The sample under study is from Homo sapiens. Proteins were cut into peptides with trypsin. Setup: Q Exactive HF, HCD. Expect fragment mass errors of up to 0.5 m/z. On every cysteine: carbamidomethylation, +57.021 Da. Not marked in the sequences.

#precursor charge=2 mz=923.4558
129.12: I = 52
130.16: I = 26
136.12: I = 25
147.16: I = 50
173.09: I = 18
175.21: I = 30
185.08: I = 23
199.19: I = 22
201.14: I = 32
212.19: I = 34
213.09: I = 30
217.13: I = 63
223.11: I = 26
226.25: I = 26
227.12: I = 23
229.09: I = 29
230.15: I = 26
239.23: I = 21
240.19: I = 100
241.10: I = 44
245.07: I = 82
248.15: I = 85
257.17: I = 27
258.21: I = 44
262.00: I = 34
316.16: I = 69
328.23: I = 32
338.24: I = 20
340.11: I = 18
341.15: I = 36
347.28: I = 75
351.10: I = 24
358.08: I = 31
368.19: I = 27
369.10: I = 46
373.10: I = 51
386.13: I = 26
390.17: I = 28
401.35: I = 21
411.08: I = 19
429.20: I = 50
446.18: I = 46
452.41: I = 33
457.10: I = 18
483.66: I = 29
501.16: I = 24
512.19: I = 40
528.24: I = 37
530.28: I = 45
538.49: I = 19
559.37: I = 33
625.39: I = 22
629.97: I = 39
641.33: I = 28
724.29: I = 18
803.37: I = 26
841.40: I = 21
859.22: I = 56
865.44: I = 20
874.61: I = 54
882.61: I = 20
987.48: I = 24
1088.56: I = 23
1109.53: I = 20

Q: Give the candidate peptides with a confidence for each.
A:
1. DEQQEQTIAEDLVVTK	near certain, 99%

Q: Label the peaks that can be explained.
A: y1 147.16; y2 248.15; y3 347.28; y4 446.18; y5 559.37; y7 803.37; y8 874.61; y9 987.48; y10 1088.56; b2 245.07; b3 373.10; b4 501.16; b7 859.22; y1-H2O 129.12; b7-H2O 841.40; a2 217.13

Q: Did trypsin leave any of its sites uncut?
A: It has none.

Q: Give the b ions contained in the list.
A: b2, b3, b4 and b7.

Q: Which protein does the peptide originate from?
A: Proliferation-associated protein 2G4 (PA2G4, Q9UQ80), residues 5 to 20.